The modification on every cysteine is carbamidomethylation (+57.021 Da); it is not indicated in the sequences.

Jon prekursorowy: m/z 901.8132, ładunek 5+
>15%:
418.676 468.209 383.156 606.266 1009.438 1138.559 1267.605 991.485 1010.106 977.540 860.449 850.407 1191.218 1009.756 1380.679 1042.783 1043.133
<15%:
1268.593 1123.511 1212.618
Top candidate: HNFDGGHAVFELADGGHHDHMVNVDTSEVIEFMDAEIEKR (probable, 90%)
PTMs: none
Monoisotopic mass: 4504.0237 Da
Cleavages seen: 10 of 39
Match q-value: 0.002
Protein: Ferric uptake regulation protein (fur, A5W9A6)
Protein's organism: Pseudomonas putida
Order not fixed by the main ion series: H1-H7, F10-E11, L12-E28, D34-R40
Labelled peaks: 383.156 -> b7^2, 418.676 -> b8^2, 468.209 -> b9^2, 606.266 -> b11^2, 860.449 -> y7, 991.485 -> y8, 1009.438 -> b28^3, 1138.559 -> y9, 1267.605 -> y10, 1380.679 -> y11

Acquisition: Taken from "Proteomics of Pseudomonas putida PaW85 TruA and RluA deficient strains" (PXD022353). Sample from Pseudomonas putida KT2440. Conditions of this sample: strain: PaW85 (KT2440 isogenic); material: whole cells; genotype: rluA deletion; medium: M9 glucose + casamino acids; time: mid-log phase. Digestion of the proteins employed trypsin. Measurements were performed with LTQ Orbitrap XL as the instrument.